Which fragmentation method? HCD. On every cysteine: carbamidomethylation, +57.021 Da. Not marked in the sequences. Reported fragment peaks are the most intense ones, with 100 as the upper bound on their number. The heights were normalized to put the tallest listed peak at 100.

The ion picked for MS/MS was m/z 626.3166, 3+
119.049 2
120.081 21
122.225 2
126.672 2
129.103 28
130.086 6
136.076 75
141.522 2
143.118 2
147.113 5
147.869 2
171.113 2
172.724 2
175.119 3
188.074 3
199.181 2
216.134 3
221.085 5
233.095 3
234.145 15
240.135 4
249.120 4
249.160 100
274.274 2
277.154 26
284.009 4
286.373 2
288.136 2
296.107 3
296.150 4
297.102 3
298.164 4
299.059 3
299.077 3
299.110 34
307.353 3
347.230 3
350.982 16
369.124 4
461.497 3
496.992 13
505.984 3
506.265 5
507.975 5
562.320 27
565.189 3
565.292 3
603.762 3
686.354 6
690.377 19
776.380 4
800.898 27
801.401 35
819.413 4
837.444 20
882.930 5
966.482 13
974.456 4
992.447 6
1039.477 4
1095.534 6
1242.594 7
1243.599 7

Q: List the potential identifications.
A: LYTEKFEEFQNTLSK, high, 99%

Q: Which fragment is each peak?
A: 147.11 -> y1; 234.15 -> y2; 347.23 -> y3; 562.32 -> y5; 690.38 -> y6; 837.44 -> y7; 966.48 -> y8; 1095.53 -> y9; 1242.59 -> y10; 800.90 -> y13(2+); 277.15 -> b2; 129.10 -> y1-18; 130.09 -> y1-17; 216.13 -> y2-18; 249.16 -> a2; 506.27 -> internal TEKF; 120.08 -> F immonium; 136.08 -> Y immonium; 801.40 -> y13(2+) isotope; 1243.60 -> y10 isotope